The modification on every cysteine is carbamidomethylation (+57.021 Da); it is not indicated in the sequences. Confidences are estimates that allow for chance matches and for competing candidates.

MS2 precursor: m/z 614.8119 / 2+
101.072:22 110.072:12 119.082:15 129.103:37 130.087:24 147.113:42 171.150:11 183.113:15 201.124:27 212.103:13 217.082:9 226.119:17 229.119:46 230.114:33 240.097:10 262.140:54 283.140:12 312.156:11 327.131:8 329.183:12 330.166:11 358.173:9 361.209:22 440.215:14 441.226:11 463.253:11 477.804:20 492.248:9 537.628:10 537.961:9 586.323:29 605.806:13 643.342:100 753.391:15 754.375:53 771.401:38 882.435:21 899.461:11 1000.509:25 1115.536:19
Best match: LDTQQGPQVDK (99%)
Mods: none | Chemical formula: C51H85N15O20 | Calculated mass: 1227.6095 Da | Error: -0.2 ppm | Intensity explained: 85% | From protein: Aldehyde dehydrogenase X, mitochondrial (ALDH1B1, P30837) | Residues: 354-364
Assignments: 101.072 imm(Q); 129.103 y1-H2O; 130.087 y1-NH3; 147.113 y1; 201.124 a2; 212.103 int. TQ-H2O; 217.082 int. DT; 226.119 int. PQ; 229.119 b2; 230.114 int. TQ; 262.140 y2; 283.140 int. QGP; 312.156 b3-H2O; 330.166 b3; 358.173 int. TQQ; 361.209 y3; 440.215 b4-H2O; 441.226 y8-H2O++; 492.248 y9-NH3++; 586.323 y5; 605.806 prec-H2O++; 643.342 y6; 753.391 y7-H2O; 754.375 y7-NH3; 771.401 y7; 882.435 y8-NH3; 899.461 y8; 1000.509 y9; 1115.536 y10

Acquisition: Species of origin: Homo sapiens. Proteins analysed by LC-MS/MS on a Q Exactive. Recorded for this sample: method: Q Exactive, LC-MS/MS. Acquired with HCD fragmentation.